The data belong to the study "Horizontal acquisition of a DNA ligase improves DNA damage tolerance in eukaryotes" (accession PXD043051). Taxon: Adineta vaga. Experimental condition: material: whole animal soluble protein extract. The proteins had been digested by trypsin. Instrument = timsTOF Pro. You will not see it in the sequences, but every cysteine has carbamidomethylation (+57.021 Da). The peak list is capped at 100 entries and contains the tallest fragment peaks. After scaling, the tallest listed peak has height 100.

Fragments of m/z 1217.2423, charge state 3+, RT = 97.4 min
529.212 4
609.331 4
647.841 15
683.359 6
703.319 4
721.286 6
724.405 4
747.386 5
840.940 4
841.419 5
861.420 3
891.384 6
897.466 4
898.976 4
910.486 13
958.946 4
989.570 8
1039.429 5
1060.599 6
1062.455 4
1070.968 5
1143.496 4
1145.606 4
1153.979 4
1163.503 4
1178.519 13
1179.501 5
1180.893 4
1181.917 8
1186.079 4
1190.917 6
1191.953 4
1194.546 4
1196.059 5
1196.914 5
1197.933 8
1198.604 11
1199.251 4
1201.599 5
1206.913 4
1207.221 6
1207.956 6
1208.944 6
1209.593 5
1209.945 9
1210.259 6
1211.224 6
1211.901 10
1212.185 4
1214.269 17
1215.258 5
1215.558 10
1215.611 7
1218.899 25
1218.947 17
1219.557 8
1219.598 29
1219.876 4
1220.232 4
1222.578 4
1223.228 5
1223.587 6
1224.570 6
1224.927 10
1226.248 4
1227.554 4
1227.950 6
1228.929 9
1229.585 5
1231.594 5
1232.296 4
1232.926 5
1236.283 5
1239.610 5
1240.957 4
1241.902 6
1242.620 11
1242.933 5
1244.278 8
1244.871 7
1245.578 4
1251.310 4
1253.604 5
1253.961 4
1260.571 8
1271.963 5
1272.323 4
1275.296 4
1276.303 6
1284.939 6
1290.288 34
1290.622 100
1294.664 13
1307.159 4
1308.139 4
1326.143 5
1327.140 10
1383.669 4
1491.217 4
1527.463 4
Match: TSEGNTMGLM[+15.9949]YWQINDIWQAPTWSTIEYGLK (possible, 55%)
Interpreted peaks:
609.331	y5+
910.486	y8+
1294.664	y11+
647.841	y11++
683.359	y12++
747.386	y13++
721.286	b7+
891.384	b9+
1211.224	parent-H2O+++